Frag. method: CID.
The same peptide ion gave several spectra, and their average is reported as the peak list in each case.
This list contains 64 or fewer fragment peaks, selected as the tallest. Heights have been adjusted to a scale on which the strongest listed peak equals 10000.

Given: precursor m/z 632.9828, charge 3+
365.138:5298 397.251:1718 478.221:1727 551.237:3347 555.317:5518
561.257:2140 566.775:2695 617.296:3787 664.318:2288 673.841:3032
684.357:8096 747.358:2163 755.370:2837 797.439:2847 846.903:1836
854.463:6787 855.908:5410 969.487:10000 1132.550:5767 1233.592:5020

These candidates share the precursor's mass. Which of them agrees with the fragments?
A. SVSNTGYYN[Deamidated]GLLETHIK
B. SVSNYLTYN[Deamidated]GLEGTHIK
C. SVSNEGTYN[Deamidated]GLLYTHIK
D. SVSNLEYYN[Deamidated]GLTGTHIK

Candidate B: SVSNYLTYN[Deamidated]GLEGTHIK. Matching the b and y ions to the spectrum gives 3 for A, 15 for B, 3 for C and 4 for D.

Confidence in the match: 0.99
Marked peaks: 969.487: y9, 684.357: y6, 854.463: y8, 1132.550: y10, 555.317: y5, 855.908: y15^2, 365.138: internal-SNY, 1233.592: y11, 617.296: y11^2, 551.237: b5, 673.841: y12^2, 797.439: y7, 755.370: y13^2, 566.775: y10^2, 664.318: b6, 747.358: b7-H2O, 846.903: y15-H2O^2, 478.221: internal-SNYL, 397.251: y3